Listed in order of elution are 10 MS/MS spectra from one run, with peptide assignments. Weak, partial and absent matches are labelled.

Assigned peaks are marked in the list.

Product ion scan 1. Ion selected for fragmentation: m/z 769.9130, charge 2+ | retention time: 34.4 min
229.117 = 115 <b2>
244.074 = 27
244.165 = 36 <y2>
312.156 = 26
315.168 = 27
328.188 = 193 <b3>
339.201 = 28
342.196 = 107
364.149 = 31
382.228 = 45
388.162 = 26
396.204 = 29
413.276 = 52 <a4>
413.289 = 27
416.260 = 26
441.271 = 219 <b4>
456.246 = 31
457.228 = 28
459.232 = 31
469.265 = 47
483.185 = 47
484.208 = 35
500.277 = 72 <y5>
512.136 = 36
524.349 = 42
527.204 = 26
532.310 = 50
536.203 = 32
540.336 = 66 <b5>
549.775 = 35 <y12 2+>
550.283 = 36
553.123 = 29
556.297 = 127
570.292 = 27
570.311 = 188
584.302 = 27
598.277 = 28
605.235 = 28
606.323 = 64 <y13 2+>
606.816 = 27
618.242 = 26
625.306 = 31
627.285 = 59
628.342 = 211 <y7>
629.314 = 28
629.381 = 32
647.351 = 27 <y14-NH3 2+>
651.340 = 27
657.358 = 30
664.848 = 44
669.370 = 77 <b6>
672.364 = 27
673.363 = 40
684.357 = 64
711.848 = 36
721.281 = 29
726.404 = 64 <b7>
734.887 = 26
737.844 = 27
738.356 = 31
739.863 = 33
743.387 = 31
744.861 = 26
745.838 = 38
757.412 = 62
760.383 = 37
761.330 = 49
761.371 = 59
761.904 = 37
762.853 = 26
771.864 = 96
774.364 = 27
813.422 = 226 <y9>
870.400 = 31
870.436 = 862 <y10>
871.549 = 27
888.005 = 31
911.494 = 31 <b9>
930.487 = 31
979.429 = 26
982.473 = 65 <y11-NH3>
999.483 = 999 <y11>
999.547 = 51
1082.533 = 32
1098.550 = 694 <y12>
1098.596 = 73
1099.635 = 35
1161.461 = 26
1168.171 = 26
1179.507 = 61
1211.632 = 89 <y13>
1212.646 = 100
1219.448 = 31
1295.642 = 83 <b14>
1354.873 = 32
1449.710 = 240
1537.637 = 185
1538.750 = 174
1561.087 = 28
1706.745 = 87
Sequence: VEVIVEGGQGAANAPK
Estimated confidence: high, 99%
Elemental formula: C66H111N19O23
Intensity explained: 53%

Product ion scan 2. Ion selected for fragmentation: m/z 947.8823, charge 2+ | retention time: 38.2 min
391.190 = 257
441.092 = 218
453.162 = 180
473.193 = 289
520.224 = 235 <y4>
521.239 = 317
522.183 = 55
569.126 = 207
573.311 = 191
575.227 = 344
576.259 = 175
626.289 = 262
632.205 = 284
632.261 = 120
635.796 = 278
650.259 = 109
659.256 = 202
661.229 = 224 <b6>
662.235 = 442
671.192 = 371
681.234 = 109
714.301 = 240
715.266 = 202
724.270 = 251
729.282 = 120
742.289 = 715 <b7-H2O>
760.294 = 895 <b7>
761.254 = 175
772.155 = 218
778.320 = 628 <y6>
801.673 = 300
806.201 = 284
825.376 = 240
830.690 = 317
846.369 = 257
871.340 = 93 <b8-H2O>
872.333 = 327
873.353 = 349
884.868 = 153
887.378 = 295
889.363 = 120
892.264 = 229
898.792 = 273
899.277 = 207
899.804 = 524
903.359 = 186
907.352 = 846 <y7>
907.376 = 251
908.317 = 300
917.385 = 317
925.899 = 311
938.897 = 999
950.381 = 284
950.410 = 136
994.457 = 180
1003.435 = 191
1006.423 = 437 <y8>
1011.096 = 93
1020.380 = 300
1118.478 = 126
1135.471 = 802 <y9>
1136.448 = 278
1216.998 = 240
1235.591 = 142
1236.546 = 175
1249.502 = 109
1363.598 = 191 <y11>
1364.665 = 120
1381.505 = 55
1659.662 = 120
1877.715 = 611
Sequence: DATEDEVEVEEEEDEK
Estimated confidence: fairly high, 90%
Elemental formula: C75H115N17O40
Intensity explained: 25%

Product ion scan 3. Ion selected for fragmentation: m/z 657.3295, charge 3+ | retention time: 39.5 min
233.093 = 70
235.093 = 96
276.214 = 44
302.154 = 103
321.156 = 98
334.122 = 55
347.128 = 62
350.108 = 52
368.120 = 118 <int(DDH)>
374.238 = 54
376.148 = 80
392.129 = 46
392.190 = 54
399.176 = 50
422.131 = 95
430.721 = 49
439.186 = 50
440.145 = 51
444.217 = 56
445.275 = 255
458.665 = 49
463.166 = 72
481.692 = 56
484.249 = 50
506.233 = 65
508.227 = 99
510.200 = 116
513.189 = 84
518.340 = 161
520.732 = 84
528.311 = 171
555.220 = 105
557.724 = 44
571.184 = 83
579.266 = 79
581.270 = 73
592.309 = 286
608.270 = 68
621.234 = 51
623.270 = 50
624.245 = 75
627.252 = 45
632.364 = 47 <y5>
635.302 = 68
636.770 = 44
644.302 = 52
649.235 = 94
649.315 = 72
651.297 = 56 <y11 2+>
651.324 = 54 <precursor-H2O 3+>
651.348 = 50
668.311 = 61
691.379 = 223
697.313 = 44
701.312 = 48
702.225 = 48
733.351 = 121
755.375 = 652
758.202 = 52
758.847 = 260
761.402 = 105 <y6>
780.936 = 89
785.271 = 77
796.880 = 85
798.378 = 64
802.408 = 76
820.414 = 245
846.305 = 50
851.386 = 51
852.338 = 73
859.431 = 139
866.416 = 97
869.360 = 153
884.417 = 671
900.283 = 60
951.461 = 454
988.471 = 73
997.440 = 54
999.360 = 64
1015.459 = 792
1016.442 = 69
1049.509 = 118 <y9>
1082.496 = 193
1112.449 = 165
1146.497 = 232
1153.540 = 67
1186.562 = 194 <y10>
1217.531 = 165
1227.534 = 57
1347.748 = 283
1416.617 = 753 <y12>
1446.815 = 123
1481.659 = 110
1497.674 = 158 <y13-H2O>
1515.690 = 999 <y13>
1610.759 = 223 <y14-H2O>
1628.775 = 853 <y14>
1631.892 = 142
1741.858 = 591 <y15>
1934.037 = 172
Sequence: DIILVDDHSSNEDLKEK
Estimated confidence: high, 99%
Elemental formula: C83H136N22O33
Intensity explained: 29%

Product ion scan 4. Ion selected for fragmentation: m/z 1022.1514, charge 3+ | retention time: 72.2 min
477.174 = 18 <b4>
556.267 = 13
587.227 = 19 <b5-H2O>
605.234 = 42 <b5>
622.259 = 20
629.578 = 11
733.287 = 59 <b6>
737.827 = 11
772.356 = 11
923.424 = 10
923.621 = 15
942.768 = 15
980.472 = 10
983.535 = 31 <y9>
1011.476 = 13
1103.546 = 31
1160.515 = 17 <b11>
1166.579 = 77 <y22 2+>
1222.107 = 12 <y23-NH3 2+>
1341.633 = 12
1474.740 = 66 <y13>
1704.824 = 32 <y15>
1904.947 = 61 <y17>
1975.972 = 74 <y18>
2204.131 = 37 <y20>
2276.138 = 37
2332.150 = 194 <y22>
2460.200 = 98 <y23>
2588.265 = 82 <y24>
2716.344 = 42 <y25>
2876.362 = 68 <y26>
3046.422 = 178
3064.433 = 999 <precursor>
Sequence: TSC(cam)QQQGADLASITEPHEQTFVAGLYGR
Estimated confidence: fairly high, 90%
Elemental formula: C130H202N38O46S
Intensity explained: 84%

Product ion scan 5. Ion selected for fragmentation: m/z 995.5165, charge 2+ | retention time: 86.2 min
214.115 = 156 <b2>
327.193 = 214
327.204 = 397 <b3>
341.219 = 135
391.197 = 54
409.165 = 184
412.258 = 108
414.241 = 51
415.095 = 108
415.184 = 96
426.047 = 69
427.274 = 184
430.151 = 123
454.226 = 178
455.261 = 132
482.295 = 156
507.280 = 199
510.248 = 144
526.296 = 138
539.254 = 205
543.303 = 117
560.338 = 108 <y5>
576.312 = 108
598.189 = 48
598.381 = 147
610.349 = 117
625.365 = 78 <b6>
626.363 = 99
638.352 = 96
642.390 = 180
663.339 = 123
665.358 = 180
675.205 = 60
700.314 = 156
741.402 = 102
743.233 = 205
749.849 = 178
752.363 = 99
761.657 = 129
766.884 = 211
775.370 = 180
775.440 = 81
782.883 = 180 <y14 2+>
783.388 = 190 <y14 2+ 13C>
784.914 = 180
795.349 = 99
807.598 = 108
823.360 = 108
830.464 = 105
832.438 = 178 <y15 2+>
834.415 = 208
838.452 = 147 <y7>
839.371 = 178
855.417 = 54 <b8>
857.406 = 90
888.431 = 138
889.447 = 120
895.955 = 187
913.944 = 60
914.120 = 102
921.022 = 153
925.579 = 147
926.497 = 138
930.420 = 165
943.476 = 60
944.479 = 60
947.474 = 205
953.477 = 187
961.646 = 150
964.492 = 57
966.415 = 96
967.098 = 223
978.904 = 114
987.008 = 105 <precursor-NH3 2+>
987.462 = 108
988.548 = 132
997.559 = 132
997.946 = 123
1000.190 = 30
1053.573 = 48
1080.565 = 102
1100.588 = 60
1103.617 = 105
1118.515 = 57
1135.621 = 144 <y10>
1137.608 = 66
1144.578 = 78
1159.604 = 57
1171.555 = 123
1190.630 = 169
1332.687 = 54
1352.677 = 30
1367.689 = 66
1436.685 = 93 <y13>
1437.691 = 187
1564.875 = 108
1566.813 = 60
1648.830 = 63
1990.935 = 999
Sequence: NVLVQADDPISFMQLTAK
Estimated confidence: fairly high, 90%
Elemental formula: C88H144N22O28S
Intensity explained: 14%

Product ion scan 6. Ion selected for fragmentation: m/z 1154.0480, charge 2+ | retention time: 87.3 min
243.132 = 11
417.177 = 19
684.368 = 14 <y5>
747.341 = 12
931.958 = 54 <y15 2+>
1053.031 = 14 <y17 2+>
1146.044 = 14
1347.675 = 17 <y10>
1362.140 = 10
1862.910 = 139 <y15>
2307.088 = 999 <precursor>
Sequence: SDIEPGFDVSYIYHNFYLK
Estimated confidence: low, 60%

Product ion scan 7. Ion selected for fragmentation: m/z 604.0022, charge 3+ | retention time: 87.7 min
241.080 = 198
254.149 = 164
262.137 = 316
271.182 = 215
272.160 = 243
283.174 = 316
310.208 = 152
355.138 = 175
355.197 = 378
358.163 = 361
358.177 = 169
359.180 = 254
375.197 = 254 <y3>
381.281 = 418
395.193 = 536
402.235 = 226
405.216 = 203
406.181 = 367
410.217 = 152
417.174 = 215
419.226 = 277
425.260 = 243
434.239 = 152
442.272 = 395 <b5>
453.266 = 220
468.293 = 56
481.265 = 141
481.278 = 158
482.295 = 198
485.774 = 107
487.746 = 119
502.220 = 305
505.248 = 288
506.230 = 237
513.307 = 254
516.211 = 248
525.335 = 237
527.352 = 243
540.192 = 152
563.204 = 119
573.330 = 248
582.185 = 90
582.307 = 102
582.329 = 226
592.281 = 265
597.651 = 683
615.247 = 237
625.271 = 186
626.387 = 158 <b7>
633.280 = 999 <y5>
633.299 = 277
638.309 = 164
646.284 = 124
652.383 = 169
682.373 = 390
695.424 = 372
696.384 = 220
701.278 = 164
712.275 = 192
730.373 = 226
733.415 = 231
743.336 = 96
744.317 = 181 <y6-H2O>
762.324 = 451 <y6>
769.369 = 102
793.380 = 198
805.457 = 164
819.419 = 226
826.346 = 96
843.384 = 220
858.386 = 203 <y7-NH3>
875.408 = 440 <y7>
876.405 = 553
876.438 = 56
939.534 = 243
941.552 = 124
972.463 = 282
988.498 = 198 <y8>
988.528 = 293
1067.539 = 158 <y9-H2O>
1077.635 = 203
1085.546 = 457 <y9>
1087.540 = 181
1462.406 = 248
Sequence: GIISALAVPLLEEENNK
Estimated confidence: high, 99%
Elemental formula: C80H136N20O27
Intensity explained: 19%
Protein match: Apolipoprotein Bb, tandem duplicate 1 (APOB, A0A674EHA9)

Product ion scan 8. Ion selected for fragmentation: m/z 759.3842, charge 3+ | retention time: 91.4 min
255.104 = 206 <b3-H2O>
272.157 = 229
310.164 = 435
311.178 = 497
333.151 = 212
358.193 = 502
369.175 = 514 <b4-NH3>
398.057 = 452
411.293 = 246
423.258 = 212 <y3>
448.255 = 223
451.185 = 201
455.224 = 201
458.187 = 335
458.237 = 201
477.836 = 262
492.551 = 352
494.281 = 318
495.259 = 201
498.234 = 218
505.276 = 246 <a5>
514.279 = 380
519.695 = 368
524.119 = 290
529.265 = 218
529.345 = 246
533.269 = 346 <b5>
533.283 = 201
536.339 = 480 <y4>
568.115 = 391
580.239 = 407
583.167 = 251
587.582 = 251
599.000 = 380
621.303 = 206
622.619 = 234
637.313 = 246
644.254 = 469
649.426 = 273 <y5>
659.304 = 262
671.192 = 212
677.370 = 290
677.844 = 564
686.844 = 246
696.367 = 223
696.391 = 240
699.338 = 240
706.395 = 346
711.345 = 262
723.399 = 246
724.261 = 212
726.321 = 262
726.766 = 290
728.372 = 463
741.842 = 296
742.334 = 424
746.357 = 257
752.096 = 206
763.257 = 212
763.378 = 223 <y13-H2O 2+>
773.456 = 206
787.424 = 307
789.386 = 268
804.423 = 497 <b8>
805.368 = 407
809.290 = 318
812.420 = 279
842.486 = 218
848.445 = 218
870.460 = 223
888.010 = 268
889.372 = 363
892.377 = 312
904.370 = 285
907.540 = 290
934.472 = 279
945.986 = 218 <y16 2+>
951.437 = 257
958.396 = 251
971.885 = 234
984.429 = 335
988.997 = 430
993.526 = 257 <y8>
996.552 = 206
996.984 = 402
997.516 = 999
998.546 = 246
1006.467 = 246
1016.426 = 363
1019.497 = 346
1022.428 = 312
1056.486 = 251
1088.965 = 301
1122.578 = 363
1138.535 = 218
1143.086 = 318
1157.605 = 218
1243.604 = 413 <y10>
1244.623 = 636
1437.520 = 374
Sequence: GQSLFSLATQSYDNDLLLYK
Estimated confidence: fairly high, 90%
Elemental formula: C103H158N24O34
Intensity explained: 13%

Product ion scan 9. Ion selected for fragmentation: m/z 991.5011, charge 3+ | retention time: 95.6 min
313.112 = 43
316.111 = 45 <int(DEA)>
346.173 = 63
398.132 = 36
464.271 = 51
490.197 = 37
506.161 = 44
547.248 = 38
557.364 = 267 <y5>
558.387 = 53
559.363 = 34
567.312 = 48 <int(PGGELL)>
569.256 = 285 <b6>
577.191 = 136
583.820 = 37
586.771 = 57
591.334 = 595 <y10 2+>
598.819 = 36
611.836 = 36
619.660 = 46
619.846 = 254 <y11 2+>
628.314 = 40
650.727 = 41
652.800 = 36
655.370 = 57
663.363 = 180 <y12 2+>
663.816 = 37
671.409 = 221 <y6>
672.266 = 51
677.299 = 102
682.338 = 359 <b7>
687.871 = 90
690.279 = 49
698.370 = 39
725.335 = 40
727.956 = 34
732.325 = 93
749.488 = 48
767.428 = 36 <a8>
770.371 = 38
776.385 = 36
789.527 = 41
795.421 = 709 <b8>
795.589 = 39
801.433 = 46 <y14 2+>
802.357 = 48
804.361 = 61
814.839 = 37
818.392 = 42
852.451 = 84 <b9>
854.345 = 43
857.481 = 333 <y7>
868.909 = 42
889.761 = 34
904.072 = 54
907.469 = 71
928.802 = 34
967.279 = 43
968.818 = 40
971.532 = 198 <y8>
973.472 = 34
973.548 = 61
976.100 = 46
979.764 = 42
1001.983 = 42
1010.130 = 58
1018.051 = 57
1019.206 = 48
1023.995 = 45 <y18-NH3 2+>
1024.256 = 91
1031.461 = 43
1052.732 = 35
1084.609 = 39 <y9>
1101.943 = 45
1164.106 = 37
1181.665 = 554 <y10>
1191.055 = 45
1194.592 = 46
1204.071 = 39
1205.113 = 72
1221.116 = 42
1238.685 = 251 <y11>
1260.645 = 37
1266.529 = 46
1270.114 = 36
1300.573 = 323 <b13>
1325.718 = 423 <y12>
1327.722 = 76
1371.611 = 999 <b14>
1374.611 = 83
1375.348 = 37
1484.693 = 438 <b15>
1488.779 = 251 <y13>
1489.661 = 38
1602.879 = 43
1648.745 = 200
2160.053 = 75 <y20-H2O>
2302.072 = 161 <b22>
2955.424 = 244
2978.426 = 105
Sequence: DPGGELLLGGM(ox)DEALYSGPINWNPVTLK
Estimated confidence: medium, 80%
Also possible: DPGGELLIGGM(ox)DEALYSGPINWNPVTLK [very low, 15%]
The I/L forms fit the peaks equally well.

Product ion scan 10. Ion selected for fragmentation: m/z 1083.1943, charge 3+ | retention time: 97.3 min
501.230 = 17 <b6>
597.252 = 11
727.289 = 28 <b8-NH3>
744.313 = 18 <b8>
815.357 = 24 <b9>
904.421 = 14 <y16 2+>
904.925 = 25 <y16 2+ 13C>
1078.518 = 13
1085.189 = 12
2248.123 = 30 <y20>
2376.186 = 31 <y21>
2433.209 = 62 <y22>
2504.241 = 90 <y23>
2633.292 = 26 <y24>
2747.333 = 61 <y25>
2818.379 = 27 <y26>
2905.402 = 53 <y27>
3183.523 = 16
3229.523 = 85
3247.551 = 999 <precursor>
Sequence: AGDVSANEAGQTLLIAFNHLAAETDLM(ox)EMAK
Estimated confidence: low, 45%
Also possible: AGDVSANEAGQTLLIAFNHLAAETDLMEM(ox)AK [low, 45%]
The fragments leave the site open.

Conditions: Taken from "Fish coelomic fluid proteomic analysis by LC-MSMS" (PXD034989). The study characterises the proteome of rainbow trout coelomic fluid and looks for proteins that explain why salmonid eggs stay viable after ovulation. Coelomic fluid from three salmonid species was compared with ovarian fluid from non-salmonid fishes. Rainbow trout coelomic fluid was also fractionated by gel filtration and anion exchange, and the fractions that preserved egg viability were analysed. Cleavage enzyme: trypsin. Measured on timsTOF Pro.